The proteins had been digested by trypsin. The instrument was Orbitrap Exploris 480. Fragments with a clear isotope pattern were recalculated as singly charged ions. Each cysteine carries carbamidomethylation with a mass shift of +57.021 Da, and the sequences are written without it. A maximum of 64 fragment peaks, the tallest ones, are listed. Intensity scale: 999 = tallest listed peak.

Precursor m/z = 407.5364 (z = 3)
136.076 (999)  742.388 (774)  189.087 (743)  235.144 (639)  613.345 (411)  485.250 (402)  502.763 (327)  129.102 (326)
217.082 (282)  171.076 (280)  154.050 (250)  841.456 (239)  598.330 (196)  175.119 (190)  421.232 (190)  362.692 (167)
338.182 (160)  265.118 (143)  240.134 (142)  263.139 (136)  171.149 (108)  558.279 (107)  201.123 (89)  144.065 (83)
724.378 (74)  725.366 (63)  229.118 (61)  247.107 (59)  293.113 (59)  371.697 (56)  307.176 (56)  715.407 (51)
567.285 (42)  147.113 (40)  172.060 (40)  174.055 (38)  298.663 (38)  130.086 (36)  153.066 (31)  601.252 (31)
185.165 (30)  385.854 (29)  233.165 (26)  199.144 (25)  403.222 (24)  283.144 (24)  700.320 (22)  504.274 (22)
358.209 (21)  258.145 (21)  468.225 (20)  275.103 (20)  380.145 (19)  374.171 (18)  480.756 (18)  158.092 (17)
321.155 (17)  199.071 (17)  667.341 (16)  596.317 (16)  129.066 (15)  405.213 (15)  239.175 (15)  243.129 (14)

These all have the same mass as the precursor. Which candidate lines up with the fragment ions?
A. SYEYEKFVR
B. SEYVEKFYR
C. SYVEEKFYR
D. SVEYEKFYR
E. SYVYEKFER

Best fit: B
Match counts for b and y ions: 5 for A, 14 for B, 9 for C, 9 for D and 2 for E.

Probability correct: 99%
Fragment matches:
136.076: Y immonium
158.092: y1-NH3
175.119: y1
189.087: a2
199.071: b2-H2O
201.123: VE-CO internal
217.082: b2
229.118: VE internal
235.144: YV-CO internal
240.134: EK-H2O internal
243.129: y3(2+)
258.145: EK internal
263.139: YV internal
265.118: EY-CO internal
275.103: EY-H2O internal
293.113: EY internal
298.663: y4-NH3(2+)
307.176: y4(2+)
321.155: y2-NH3
338.182: y2
362.692: y5-H2O(2+)
371.697: y5(2+)
380.145: b3
405.213: EKF internal
421.232: y6(2+)
468.225: y3-NH3
485.250: y3
502.763: y7(2+)
558.279: y8-H2O(2+)
567.285: y8(2+)
596.317: y4-NH3
613.345: y4
724.378: y5-H2O
725.366: y5-NH3
742.388: y5
841.456: y6